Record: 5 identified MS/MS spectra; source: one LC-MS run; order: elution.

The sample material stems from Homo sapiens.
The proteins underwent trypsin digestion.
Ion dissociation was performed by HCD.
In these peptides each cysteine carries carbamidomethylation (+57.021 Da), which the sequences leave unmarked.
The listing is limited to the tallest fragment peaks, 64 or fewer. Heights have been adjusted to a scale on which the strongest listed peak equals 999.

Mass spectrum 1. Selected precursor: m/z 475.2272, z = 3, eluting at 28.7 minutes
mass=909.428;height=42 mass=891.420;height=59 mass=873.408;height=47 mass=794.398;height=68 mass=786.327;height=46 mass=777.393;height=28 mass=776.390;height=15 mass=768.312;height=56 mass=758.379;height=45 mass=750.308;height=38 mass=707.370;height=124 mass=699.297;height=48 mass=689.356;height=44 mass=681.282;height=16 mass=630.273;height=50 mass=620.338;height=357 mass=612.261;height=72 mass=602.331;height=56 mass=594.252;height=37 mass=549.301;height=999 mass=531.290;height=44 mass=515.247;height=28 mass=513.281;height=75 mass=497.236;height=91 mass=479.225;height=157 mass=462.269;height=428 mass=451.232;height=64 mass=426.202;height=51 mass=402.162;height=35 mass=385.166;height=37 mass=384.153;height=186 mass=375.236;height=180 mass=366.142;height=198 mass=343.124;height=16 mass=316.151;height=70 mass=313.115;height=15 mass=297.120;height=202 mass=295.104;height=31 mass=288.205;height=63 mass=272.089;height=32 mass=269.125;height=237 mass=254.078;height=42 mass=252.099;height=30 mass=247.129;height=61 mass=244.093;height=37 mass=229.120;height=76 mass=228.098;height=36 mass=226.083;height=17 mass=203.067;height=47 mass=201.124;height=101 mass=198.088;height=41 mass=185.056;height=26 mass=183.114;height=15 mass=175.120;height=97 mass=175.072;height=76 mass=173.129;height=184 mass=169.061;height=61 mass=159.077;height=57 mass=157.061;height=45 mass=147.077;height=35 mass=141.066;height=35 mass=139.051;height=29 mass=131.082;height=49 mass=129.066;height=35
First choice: EGGASIDSSASSSLR 0.99
Annotation: 549.301: y5, 462.269: y4, 620.338: y6, 297.120: b4-H2O, 384.153: b5-H2O, 173.129: SI-CO internal, 375.236: y3, 707.370: y7, 201.124: SI internal, 175.120: y1, 497.236: b6-H2O, 229.120: ID internal, 175.072: SS internal, 612.261: b7-H2O, 316.151: SID internal, 794.398: y8, 288.205: y2, 169.061: b2-H2O, 891.420: y9-H2O, 159.077: a2, 602.331: y6-H2O, 630.273: b7, 699.297: b8-H2O, 203.067: DS internal, 786.327: b9-H2O, 157.061: SS-H2O internal, 689.356: y7-H2O, 531.290: y5-H2O, 909.428: y9, 244.093: b3, 129.066: GA internal, 402.162: b5, 147.077: SS-CO internal, 515.247: b6, 185.056: DS-H2O internal, 226.083: b3-H2O, 183.114: SI-H2O internal, 776.390: y8-H2O

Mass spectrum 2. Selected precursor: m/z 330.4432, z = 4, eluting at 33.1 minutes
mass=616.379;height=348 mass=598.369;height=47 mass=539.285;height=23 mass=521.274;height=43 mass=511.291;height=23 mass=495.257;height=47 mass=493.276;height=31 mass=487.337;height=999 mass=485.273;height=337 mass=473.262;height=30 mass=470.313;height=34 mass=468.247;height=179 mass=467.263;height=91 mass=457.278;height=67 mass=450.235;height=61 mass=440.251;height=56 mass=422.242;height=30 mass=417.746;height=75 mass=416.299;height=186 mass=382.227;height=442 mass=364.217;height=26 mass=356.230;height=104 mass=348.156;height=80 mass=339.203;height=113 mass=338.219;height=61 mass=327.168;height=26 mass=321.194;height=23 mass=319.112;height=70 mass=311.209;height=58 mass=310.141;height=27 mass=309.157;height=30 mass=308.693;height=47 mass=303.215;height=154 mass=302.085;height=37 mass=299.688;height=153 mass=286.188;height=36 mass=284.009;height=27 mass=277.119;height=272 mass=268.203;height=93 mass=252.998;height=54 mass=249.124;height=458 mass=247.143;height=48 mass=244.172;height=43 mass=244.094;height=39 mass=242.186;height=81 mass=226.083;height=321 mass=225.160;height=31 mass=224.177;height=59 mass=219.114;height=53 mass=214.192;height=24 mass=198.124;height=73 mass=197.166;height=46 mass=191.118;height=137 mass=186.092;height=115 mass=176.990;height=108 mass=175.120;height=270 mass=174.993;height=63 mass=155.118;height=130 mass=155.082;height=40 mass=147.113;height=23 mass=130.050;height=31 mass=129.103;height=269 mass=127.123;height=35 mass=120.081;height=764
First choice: KINEAFEALKR 0.99
Annotation: 487.337: y4, 120.081: imm(F), 249.124: FE-CO internal, 382.227: y6++, 616.379: y5, 485.273: b4, 226.083: NE-H2O internal, 277.119: FE internal, 175.120: y1, 416.299: y3, 468.247: b4-NH3, 303.215: y2, 299.688: y5-H2O++, 191.118: AF-CO internal, 339.203: b3-NH3, 356.230: b3, 467.263: b4-H2O, 242.186: b2, 348.156: EAF internal, 417.746: y7++, 457.278: a4, 338.219: b3-H2O, 224.177: b2-H2O, 219.114: AF internal, 598.369: y5-H2O, 308.693: y5++, 244.172: y4++, 244.094: NE internal, 286.188: y2-NH3, 470.313: y4-NH3, 225.160: b2-NH3, 473.262: y8-H2O++, 214.192: a2, 539.285: y9++

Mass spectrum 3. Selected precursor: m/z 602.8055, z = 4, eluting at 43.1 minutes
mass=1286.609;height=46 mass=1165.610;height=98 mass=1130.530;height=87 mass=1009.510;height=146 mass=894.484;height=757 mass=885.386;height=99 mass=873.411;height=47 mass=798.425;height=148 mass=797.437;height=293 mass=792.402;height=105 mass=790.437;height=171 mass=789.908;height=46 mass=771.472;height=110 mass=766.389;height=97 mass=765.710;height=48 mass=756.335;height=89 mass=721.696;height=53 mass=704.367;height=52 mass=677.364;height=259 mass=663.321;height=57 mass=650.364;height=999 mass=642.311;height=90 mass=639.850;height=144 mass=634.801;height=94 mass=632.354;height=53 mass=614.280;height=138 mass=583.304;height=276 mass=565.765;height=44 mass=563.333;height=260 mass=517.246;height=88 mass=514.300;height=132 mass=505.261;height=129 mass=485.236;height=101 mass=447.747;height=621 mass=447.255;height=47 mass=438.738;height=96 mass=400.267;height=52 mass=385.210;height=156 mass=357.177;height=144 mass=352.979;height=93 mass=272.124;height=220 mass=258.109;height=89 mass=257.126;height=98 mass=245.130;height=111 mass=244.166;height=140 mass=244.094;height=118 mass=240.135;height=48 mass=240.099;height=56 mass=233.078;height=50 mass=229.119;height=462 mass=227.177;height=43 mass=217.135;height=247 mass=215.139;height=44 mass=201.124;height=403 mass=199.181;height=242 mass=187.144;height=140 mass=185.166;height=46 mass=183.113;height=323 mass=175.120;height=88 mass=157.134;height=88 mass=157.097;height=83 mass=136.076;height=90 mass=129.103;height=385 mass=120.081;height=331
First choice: LDQQEKMQELGVDPFSYRPK 0.99
Annotation: 650.364: y5, 894.484: y7, 447.747: y7++, 229.119: b2, 201.124: a2, 129.103: y1-H2O, 120.081: imm(F), 797.437: y6, 583.304: y10++, 563.333: y4, 217.135: PF-CO internal, 272.124: GVD internal, 385.210: LGVD internal, 1009.510: y8, 357.177: b3, 639.850: y11++, 244.166: y2, 614.280: b5, 505.261: y8++, 244.094: DQ internal, 245.130: PF internal, 485.236: b4, 257.126: QQ internal, 1165.610: y10, 438.738: y7-H2O++, 136.076: imm(Y), 258.109: QE internal, 517.246: QEKM internal, 1130.530: b9, 157.097: GV internal, 240.099: QE-H2O internal, 632.354: y5-H2O, 400.267: y3, 704.367: y12++, 765.710: y19+++, 873.411: b7, 565.765: b9++

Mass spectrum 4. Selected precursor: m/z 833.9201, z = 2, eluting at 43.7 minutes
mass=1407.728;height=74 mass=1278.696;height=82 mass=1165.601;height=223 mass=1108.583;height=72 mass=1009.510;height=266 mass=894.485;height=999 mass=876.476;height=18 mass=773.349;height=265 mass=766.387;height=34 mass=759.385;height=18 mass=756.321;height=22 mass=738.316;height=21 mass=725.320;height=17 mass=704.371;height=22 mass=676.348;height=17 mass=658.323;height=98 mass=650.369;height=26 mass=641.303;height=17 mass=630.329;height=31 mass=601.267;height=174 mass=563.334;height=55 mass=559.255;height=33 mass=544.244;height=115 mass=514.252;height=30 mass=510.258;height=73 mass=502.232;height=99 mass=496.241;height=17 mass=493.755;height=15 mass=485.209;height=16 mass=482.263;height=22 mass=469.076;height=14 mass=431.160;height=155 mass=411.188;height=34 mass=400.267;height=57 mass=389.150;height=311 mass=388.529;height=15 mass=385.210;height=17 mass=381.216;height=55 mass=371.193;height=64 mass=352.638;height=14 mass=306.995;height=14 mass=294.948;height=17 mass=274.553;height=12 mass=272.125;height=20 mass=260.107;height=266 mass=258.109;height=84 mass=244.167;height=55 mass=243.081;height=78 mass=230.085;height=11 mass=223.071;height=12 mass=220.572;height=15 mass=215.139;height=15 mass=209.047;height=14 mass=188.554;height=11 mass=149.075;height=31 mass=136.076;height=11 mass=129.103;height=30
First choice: MQELGVDPFSYRPK 0.99
Annotation: 894.485: y7, 389.150: b3, 260.107: b2, 1009.510: y8, 773.349: b7, 1165.601: y10, 502.232: b4, 658.323: b6, 258.109: QE internal, 1278.696: y11, 243.081: b2-NH3, 1407.728: y12, 1108.583: y9, 371.193: QEL internal, 400.267: y3, 563.334: y4, 244.167: y2, 559.255: b5, 630.329: a6, 129.103: y1-H2O, 650.369: y5, 756.321: b7-NH3, 704.371: y12++, 272.125: GVD internal, 759.385: y13-H2O++, 876.476: y7-H2O, 641.303: b6-NH3, 385.210: LGVD internal, 485.209: b4-NH3, 136.076: imm(Y)

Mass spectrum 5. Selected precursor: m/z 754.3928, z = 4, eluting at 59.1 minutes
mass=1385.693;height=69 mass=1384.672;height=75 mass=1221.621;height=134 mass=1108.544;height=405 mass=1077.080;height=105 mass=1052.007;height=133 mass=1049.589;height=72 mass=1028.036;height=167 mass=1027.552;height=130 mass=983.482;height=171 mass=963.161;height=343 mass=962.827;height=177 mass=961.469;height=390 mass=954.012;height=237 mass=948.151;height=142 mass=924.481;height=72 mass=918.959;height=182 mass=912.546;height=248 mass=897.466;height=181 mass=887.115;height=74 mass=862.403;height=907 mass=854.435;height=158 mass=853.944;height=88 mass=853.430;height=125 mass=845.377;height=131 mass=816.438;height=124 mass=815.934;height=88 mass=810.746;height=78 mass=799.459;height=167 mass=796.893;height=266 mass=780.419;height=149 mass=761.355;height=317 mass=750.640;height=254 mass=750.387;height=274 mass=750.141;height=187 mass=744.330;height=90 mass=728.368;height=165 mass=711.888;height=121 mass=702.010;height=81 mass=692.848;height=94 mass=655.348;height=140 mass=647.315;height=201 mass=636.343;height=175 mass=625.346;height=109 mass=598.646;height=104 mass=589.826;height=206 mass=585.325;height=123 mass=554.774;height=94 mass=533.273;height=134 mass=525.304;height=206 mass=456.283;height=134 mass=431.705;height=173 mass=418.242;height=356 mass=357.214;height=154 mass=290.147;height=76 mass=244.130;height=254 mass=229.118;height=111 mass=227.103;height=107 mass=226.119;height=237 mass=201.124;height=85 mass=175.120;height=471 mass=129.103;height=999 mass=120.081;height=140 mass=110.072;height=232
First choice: KDLVETLLHEMIHAYLFVTNNDKDR 0.99
Annotation: 862.403: y7, 175.120: y1, 1108.544: y9, 961.469: y8, 418.242: y3, 963.161: y24+++ isotope, 761.355: y6, 750.387: parent-NH3++++ isotope, 796.893: y13++, 750.640: parent-NH3++++ 2nd isotope, 244.130: b2, 912.546: b8, 226.119: b2-H2O, 954.012: b16++, 110.072: imm(H), 589.826: b10++, 525.304: b9++, 647.315: y5, 750.141: parent-NH3++++, 918.959: y15++, 897.466: b15++, 962.827: y24+++, 636.343: b16+++, 431.705: y7++, 983.482: y16++, 799.459: b7, 728.368: y12++, 357.214: b3, 780.419: b13++, 120.081: imm(F), 655.348: b11++, 1221.621: y10, 533.273: y4, 456.283: b4, 1052.007: y17++, 845.377: y7-NH3, 1027.552: b17++, 853.430: y14++, 816.438: b14++ isotope, 585.325: b5, 711.888: b12++, 229.118: DL internal, 227.103: b2-NH3, 1077.080: b18++, 598.646: b15+++, 554.774: y9++, 692.848: y11++, 744.330: y6-NH3, 815.934: b14++, 201.124: VT internal, 810.746: y20+++, 290.147: y2, 924.481: y23+++